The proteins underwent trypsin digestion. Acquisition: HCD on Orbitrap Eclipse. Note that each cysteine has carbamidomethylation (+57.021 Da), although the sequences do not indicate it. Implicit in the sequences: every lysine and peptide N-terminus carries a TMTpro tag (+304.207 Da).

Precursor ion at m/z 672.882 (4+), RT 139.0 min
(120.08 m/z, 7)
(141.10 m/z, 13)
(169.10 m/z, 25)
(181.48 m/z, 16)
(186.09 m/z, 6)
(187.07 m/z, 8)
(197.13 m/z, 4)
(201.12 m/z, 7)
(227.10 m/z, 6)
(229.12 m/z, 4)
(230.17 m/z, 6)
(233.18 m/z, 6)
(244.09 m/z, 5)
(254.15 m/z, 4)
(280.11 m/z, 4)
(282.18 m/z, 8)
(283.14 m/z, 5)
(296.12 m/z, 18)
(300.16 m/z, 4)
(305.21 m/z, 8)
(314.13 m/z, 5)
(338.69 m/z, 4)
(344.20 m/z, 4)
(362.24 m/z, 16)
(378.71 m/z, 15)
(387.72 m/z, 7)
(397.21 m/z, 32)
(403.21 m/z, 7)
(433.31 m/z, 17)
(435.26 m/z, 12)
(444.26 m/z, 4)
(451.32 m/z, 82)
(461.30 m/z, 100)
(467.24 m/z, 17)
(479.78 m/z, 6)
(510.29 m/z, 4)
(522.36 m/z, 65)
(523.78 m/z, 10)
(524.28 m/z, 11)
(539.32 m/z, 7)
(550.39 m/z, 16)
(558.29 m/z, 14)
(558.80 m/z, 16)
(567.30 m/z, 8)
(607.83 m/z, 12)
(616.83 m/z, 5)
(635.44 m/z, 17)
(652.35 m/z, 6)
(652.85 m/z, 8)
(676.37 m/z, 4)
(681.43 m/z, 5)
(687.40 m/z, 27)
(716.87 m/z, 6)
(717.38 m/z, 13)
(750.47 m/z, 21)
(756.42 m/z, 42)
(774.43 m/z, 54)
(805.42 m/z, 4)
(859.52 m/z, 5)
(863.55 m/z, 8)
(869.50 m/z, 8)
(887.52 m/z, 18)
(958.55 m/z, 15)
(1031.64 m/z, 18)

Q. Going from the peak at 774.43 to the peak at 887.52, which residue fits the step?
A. Measured gap 113.09 versus residue mass 113.08: a match to leucine or isoleucine (L/I).

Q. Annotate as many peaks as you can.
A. 451.32 y_1 | 522.36 y_2 | 635.44 y_3 | 750.47 y_4 | 863.55 y_5 | 1031.64 y_7 | 362.24 b_1 | 461.30 b_2 | 687.40 b_4 | 774.43 b_5 | 887.52 b_6 | 958.55 b_7 | 756.42 b_5-H2O | 869.50 b_6-H2O | 433.31 a_2 | 859.52 a_6 | 141.10 int(PA-CO) | 169.10 int(PA) | 186.09 int(GAG) | 187.07 int(GE) | 197.13 int(VP) | 201.12 int(SL) | 227.10 int(PE) | 229.12 int(LD) | 244.09 int(GEG) | 282.18 int(LPA) | 296.12 int(PES-H2O) | 300.16 int(ALD) | 314.13 int(PES) | 397.21 int(PALD) | 510.29 int(PALDL) | 305.21 tag ion

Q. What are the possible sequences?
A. GVPESLASGEGAGAGLPALDLAK
Probability correct: 99%
Other candidates: none